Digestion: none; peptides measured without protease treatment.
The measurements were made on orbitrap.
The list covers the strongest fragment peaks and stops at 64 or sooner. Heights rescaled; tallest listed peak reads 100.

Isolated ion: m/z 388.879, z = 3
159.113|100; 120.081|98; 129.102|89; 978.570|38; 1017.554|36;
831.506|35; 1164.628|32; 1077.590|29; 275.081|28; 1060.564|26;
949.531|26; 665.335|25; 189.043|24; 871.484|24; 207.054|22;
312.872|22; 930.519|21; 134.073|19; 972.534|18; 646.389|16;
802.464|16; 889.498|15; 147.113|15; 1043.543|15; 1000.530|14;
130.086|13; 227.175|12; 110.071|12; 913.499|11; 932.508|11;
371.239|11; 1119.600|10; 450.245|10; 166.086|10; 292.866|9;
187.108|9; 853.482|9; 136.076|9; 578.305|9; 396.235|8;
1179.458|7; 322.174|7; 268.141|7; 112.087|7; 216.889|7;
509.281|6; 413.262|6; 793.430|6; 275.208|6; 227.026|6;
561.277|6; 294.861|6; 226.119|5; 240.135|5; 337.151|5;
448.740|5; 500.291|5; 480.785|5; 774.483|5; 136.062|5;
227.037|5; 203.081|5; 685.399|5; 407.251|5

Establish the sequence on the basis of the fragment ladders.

The precursor is at m/z 388.879, its charge is 3+, and its neutral mass is 1163.615 Da.

y ladder from the C-terminus, baseline water + proton = 19.018:
y1 166.086: +147.068 = F
y3 450.245: +284.159 = possibly Q + R
y4 578.305: +128.060 = Q
y5 665.335: +87.030 = S
y6 793.430: +128.095 = K
y7 949.531: +156.101 = R
y8 1077.590: +128.059 = Q
What is left from the last y ion to MH+: 87.03 = S

Here is the b series, read from the N-terminus and starting from a proton (1.007):
b? 500.291: +499.284 = unidentified residues
b? 871.484: +371.193 = unidentified residues
Beyond the last b ion, up to the whole peptide (MH+, less water): 275.13 = possibly F + Q, or K + M(+15.99)

Between the cleavages of b 871.484 and y 450.245, by the precursor mass: 156.10 = R
Between the cleavages of b 871.484 and y 166.086, by the precursor mass: 128.06 = Q

The spectrum matches SQRKSQRQF, whose calculated mass is 1163.616 Da.

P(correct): 99%
Ions assigned:
Imm-R-NH3: 112.087
Imm-F: 120.081
y1: 166.086
internal QRK: 413.262
y3: 450.245
b4: 500.291
y4-NH3: 561.277
y4: 578.305
y5: 665.335
y6: 793.430
b7: 871.484
y7-NH3: 932.508
y7: 949.531
y8-NH3: 1060.564
y8: 1077.590
precursor: 1164.628